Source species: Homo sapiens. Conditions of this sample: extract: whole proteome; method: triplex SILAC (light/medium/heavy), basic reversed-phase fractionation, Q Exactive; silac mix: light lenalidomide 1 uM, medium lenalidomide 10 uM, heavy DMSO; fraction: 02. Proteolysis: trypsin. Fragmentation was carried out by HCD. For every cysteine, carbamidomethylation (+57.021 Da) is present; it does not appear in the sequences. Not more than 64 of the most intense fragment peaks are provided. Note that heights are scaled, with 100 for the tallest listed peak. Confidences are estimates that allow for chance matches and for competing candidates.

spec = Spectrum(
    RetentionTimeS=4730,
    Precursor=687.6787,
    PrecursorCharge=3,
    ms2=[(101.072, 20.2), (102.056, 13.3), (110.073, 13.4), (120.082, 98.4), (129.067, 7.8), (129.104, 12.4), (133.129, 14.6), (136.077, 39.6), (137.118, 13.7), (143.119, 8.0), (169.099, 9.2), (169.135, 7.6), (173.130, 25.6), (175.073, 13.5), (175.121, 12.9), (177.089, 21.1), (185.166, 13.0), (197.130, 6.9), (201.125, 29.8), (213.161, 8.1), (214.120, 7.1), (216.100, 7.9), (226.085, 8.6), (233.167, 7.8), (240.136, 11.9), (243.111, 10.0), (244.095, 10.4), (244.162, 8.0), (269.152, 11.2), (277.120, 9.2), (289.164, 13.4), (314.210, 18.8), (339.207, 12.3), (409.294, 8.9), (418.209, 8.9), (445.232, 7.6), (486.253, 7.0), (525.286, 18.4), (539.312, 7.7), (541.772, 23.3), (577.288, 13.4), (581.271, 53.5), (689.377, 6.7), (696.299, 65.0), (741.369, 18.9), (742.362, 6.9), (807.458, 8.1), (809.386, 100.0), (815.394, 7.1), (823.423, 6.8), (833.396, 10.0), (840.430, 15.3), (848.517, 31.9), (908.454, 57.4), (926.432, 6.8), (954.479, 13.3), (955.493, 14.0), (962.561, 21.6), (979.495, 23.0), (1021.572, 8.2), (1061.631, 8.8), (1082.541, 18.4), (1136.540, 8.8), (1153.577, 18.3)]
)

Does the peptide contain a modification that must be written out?
Yes (cyclisation to pyroglutamate on the N-terminus).

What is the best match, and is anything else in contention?
[Gln->pyro-Glu]-QKVWSEVNQAVLDYENR, very strong, 99%

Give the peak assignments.
y6 (809.386), y5 (696.299), y7 (908.454), y4 (581.271), immonium Y (136.077), b9++ (541.772), y8 (979.495), immonium Q (101.072), b6 (741.369), b4 (525.286), b9 (1082.541), b10 (1153.577), b7 (840.430), y2 (289.164), b10++ (577.288), b8 (954.479), immonium E (102.056), int VL-CO (185.166), y1 (175.121), b3 (339.207), b2 (240.136), int EN (244.095), int NQ (243.111), y3 (418.209), b10-NH3 (1136.540), int EN-H2O (226.085), int VL (213.161), int EN-CO (216.100), int VN (214.120)

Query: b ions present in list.
b2, b3, b4, b6, b7, b8, b9 and b10.

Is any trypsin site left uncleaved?
1, namely after K2.

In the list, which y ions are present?
y1, y2, y3, y4, y5, y6, y7 and y8.

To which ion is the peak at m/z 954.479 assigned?
Peak m/z 954.479 -> b8: the first 8 residues (QKVWSEVN), charge 1+.